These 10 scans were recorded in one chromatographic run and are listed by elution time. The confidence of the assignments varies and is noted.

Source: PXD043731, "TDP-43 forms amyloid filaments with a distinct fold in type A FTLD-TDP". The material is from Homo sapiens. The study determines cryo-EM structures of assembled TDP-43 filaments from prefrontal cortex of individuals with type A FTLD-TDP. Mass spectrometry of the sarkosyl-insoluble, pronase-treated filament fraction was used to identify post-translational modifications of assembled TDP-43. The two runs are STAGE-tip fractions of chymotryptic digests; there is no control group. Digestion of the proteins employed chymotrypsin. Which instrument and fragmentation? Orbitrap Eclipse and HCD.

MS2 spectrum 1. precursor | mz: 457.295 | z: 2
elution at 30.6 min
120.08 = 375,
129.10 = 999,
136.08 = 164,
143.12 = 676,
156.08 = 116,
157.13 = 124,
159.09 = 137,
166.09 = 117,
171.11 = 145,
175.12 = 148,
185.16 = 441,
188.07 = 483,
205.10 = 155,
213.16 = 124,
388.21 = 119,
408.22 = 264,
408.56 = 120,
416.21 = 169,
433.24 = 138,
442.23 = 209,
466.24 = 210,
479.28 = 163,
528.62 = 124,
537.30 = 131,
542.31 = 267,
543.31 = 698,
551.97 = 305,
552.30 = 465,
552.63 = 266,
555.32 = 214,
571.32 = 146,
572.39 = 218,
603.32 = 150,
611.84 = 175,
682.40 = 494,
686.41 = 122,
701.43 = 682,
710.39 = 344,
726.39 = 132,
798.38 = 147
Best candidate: no reliable match

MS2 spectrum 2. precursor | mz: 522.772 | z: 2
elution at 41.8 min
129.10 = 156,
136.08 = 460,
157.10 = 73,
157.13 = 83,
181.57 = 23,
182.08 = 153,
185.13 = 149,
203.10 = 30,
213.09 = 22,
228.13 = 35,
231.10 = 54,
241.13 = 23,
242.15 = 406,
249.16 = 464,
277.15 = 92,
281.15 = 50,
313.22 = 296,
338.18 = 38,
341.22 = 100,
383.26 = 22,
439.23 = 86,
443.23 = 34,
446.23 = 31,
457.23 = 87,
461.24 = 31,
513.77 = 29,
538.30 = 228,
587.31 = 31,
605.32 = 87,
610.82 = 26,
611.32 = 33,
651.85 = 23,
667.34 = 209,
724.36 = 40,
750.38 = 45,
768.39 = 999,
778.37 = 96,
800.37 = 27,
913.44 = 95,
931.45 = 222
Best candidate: LYTEVTRY [99%]
Interpreted peaks: 136.08 = immonium Y; 182.08 = y1; 203.10 = int TE-CO; 213.09 = int TE-H2O; 231.10 = int TE; 249.16 = a2; 277.15 = b2; 439.23 = y3; 457.23 = y7-H2O++; 513.77 = precursor-H2O++; 538.30 = y4; 667.34 = y5; 750.38 = y6-H2O; 768.39 = y6; 913.44 = y7-H2O; 931.45 = y7

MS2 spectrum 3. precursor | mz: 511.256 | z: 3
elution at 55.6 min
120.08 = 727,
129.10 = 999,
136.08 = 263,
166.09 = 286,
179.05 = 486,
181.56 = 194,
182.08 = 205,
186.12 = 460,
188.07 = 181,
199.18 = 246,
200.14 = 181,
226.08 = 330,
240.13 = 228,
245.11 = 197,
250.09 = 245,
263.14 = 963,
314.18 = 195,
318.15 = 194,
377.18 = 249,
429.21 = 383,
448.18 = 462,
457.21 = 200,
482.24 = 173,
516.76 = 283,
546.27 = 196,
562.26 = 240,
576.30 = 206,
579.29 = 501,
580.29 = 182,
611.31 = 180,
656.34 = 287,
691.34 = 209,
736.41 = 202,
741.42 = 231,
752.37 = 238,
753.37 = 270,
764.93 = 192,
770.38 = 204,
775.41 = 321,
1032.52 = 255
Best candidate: ENQKPPFDAKNPF [99%]
Interpreted peaks: 120.08 = immonium F; 166.09 = y1; 226.08 = b2-H2O; 263.14 = y2; 314.18 = int AKN; 377.18 = y3; 429.21 = int DAKN; 457.21 = int PPFD; 482.24 = b4-H2O; 516.76 = y9++; 579.29 = b5-H2O; 656.34 = int PPFDAK; 691.34 = y6; 1032.52 = y9

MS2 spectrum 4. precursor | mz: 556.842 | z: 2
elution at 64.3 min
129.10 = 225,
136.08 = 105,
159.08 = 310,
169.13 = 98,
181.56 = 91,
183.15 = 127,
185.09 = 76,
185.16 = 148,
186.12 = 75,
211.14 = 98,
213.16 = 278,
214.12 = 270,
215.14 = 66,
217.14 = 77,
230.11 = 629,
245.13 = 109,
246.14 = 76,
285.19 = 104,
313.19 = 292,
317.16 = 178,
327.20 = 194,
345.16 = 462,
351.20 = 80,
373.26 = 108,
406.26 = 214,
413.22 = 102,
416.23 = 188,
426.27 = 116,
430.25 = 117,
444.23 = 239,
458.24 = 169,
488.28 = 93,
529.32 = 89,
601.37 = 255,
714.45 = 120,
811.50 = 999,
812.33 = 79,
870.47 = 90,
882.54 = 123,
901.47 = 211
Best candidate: not identified

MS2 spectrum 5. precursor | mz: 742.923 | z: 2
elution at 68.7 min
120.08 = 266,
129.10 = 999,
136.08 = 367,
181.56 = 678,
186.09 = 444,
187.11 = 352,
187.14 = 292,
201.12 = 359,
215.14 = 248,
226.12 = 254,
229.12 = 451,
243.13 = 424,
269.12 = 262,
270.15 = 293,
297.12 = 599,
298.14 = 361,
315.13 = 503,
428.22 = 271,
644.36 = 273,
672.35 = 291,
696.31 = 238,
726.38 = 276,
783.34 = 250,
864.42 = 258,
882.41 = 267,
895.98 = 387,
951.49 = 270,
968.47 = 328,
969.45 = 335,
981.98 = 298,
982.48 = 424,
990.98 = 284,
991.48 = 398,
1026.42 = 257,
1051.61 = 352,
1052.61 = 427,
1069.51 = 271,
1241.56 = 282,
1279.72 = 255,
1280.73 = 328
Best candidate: no reliable match

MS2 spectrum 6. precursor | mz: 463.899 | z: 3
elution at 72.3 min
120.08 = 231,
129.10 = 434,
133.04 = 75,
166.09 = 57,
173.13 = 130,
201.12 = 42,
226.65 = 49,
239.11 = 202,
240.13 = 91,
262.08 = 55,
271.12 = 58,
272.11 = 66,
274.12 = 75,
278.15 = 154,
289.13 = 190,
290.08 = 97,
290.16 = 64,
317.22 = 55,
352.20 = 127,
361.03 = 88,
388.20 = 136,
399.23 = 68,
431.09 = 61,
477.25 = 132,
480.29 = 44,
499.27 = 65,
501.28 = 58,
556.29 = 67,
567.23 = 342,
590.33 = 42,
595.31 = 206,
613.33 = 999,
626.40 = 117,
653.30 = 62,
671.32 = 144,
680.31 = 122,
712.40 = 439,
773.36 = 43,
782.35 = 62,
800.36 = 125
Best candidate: no peptide assigned

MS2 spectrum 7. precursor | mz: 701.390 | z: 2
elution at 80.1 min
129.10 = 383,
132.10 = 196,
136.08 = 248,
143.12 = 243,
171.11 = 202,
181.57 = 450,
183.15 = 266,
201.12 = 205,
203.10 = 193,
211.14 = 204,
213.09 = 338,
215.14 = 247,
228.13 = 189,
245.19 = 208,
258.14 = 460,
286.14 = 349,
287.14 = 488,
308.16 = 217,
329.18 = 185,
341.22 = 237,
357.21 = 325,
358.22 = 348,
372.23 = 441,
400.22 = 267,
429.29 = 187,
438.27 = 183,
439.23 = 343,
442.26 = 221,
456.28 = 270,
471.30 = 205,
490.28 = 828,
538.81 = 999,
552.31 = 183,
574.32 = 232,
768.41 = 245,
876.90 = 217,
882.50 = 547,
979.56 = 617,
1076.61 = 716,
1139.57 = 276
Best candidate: no peptide assigned

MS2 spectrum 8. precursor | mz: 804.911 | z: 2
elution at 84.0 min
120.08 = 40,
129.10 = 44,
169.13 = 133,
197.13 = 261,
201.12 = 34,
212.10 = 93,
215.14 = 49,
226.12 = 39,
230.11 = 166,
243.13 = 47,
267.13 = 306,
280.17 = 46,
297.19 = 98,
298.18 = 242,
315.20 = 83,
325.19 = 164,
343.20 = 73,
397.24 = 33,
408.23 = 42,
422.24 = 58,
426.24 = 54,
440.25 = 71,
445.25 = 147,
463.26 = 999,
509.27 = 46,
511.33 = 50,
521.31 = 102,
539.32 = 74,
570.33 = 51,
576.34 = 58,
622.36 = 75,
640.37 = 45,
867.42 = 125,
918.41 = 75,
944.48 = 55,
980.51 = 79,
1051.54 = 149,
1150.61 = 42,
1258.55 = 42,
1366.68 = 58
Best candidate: none found

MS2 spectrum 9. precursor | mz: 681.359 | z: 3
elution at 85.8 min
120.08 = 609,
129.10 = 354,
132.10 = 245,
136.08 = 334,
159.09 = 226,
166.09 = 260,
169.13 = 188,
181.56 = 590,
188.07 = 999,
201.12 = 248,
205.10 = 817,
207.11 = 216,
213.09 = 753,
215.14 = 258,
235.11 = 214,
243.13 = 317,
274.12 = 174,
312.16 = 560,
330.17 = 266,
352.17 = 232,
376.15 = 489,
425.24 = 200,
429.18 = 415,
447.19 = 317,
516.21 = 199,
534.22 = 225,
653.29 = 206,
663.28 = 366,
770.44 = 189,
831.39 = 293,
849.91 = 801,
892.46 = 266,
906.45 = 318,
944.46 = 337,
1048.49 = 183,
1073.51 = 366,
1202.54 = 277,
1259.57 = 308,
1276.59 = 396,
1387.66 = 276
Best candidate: MDRISNGGLEEGKPVDLVL [99%]
Interpreted peaks: 132.10 = y1; 312.16 = int PVD; 425.24 = int PVDL; 831.39 = b8; 849.91 = b16++; 906.45 = b17++; 944.46 = b9; 1073.51 = b10; 1202.54 = b11; 1259.57 = b12; 1387.66 = b13

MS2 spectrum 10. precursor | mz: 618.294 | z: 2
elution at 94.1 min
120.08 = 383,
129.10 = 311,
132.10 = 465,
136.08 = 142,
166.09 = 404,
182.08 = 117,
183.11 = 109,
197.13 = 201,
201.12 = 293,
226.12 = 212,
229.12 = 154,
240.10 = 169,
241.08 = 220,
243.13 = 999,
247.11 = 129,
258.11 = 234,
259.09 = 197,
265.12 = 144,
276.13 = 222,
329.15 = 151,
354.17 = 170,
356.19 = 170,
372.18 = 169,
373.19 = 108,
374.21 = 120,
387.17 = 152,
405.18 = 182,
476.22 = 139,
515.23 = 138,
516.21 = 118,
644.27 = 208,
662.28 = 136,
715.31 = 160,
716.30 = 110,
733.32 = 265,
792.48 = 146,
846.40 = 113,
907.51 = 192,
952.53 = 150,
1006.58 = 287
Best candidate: EQFQEALEEL [99%]
Interpreted peaks: 120.08 = immonium F; 132.10 = y1; 240.10 = b2-H2O; 241.08 = b2-NH3; 243.13 = y2-H2O; 258.11 = b2; 259.09 = int EE; 276.13 = int QF; 329.15 = int QEA; 372.18 = y3-H2O; 387.17 = b3-H2O; 405.18 = b3; 476.22 = int FQEA; 515.23 = b4-H2O; 516.21 = b4-NH3; 644.27 = b5-H2O; 662.28 = b5; 715.31 = b6-H2O; 716.30 = b6-NH3; 733.32 = b6; 846.40 = b7